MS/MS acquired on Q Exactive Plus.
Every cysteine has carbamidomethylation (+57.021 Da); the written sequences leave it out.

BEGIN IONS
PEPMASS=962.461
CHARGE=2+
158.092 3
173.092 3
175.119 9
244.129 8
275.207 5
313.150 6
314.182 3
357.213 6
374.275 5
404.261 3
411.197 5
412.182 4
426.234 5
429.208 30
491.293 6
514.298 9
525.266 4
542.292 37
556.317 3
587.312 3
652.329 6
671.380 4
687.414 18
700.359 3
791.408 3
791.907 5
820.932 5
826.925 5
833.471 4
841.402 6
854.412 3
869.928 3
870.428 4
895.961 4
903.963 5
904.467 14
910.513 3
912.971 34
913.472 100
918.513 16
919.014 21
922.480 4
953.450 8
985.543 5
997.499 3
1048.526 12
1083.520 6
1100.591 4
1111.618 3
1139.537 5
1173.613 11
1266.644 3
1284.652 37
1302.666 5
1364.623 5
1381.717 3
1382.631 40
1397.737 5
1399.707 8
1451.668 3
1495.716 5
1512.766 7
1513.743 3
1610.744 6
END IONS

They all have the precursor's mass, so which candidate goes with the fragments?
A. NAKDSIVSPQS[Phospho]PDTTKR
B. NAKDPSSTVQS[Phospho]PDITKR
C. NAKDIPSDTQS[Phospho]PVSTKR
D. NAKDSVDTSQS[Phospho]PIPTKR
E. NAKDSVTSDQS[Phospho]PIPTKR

Choice C, NAKDIPSDTQS[Phospho]PVSTKR. Matches among the b and y ions: 7 for A, 7 for B, 14 for C, 7 for D and 7 for E.

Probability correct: 98%
Ions assigned: 913.472 (precursor-H3PO4++); 1382.631 (y12); 542.292 (b5); 1284.652 (y12-H3PO4); 429.208 (b4); 687.414 (y6); 175.119 (y1); 514.298 (a5); 244.129 (internal KD); 953.450 (precursor-H2O++); 1512.766 (y14-H3PO4); 1083.520 (y9); 357.213 (internal KDI); 491.293 (y4); 1610.744 (y14); 841.402 (b8); 1364.623 (y12-H2O); 1495.716 (y13); 1139.537 (b11-H3PO4); 1397.737 (y13-H3PO4); 985.543 (y9-H3PO4); 820.932 (y15-H3PO4++); 411.197 (b4-H2O); 525.266 (b5-NH3); 870.428 (y15++ 13C); 412.182 (b4-NH3); 869.928 (y15++); 158.092 (a2); 854.412 (y7); 404.261 (y3); 314.182 (b3)